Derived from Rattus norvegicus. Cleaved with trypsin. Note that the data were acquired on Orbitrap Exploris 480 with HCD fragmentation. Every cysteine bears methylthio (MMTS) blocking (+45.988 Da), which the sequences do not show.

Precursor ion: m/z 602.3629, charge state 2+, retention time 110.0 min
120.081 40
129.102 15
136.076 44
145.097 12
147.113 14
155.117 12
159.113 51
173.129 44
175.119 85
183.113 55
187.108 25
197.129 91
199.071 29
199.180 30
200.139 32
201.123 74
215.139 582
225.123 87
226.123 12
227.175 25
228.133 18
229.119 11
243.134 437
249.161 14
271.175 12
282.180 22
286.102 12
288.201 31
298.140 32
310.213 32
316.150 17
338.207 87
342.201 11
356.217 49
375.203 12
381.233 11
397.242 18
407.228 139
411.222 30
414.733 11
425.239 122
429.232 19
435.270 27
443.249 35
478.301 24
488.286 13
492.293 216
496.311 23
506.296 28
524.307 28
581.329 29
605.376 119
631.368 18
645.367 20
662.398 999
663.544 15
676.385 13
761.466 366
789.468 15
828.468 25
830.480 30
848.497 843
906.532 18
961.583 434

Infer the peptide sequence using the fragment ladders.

A precursor at m/z 602.3629 with charge 2+ means a neutral mass of 1202.711 Da.

Stepping through the y ions from the C-terminus, beginning from water plus a proton (19.018):
y1 175.119: +156.101 = R
y2 288.201: +113.082 = L/I
y3 435.270: +147.069 = F
y4 492.293: +57.023 = G
y5 605.376: +113.083 = L/I
y6 662.398: +57.022 = G
y7 761.466: +99.068 = V
y8 848.497: +87.031 = S
y9 961.583: +113.086 = L/I
Going from the last y ion to the whole peptide (MH+): 242.14 = a gap that fits E + L/I, or K + N (order open)

For the b series, read from the N-terminus and start from a proton (1.007):
b2 243.134: +242.127 = a gap that fits E + L/I, or K + N (order open)
b3 356.217: +113.083 = L/I
b4 443.249: +87.032 = S

Sequence with mass gaps: {242.127}LSVGLGFLR. L is written for L/I.

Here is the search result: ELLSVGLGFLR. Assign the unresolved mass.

EL weighs 242.127, for the gap of 242.127.
The whole peptide comes to 1202.702 Da, against 1202.711 measured.

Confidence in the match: 0.99
Fragment assignments: {"y1": 175.119, "y2": 288.201, "y3": 435.270, "y4": 492.293, "y5": 605.376, "y6": 662.398, "y7": 761.466, "y7++": 381.233, "y8": 848.497, "y9": 961.583, "b2": 243.134, "b3": 356.217, "b4": 443.249, "y2-NH3": 271.175, "y6-NH3": 645.367, "y8-H2O": 830.480, "b2-H2O": 225.123, "b3-H2O": 338.207, "b4-H2O": 425.239, "b5-H2O": 524.307, "b6-H2O": 581.329, "a2": 215.139, "SV-CO internal": 159.113, "LS-CO internal": 173.129, "LS-H2O internal": 183.113, "SV internal": 187.108, "LL-CO internal": 199.180, "LS internal": 201.123, "LL internal": 227.175, "GLG internal": 228.133, "GLGF internal": 375.203, "immonium F": 120.081}